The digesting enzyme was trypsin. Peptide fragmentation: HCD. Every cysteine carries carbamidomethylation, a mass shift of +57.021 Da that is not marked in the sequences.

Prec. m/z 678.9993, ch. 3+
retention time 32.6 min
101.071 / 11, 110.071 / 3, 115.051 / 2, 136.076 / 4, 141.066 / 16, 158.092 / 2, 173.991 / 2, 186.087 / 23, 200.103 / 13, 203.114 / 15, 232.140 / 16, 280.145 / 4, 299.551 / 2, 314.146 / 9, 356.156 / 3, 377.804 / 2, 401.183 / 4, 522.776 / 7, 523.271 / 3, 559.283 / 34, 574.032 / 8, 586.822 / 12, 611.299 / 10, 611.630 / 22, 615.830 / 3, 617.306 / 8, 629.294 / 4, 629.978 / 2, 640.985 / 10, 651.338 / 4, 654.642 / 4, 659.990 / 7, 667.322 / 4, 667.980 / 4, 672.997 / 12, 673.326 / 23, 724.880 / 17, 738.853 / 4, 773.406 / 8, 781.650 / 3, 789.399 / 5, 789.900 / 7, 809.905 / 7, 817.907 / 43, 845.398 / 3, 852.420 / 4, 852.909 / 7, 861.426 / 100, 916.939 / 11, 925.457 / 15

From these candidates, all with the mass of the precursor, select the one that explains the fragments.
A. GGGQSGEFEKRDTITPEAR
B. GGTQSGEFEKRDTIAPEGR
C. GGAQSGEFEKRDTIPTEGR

Choice C, GGAQSGEFEKRDTIPTEGR.

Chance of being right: 99%
Annotation: 861.426: y(15)²⁺ | 817.907: y(14)²⁺ | 559.283: y(5) | 673.326: p-NH3³⁺ | 186.087: b(3) | 724.880: y(12)²⁺ | 232.140: y(2) | 925.457: y(16)²⁺ | 200.103: internal AQ | 586.822: y(10)²⁺ | 672.997: p-H2O³⁺ | 916.939: y(16)-NH3²⁺ | 101.071: imm Q | 640.985: y(17)³⁺ | 314.146: b(4) | 617.306: y(16)³⁺ | 773.406: y(7) | 522.776: y(9)²⁺ | 789.900: y(13)²⁺ M+1 | 659.990: y(18)³⁺ | 852.909: y(15)-NH3²⁺ | 789.399: y(13)²⁺ | 280.145: y(5)²⁺ | 852.420: y(15)-H2O²⁺ | 651.338: y(11)²⁺ | 401.183: b(5) | 738.853: b(14)²⁺ | 158.092: a(3) | 115.051: b(2)